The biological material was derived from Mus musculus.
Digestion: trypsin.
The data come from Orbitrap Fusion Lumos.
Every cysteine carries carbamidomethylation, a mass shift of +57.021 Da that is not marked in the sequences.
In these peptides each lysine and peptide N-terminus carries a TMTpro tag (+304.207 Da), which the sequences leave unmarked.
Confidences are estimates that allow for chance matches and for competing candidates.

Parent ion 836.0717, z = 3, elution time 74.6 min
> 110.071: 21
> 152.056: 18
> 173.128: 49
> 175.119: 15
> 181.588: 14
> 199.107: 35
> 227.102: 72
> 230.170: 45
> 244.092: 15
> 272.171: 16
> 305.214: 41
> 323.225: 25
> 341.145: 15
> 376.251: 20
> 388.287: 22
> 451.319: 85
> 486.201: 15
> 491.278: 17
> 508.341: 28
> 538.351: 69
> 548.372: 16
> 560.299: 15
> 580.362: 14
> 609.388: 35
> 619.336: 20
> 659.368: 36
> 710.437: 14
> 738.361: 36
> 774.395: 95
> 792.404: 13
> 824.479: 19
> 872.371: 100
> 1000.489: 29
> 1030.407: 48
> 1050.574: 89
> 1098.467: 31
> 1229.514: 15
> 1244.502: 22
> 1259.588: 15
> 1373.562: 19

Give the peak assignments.
internal PE-28 199.11; internal PE 227.10; internal EN 244.09; intact tag 305.21; internal PEN 341.15; b1 376.25; y1 451.32; internal PEMQ 486.20; b2 491.28; y2 538.35; b3-98 560.30; y3 609.39; b4-98 659.37; y4 710.44; b5-98 774.40; y5 824.48; b5 872.37; b7-98 1000.49; y7 1050.57; b7 1098.47; b8 1229.51; b9-98 1259.59

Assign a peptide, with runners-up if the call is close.
* ADS[+79.9663]VDPEMQVPENTASK, probability 99%

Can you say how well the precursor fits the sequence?
Calc. m/z 836.0725, error -0.9 ppm.

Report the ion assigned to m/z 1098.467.
At m/z 1098.467: b7, corresponding to the first 7 residues (ADSVDPE), charge 1+.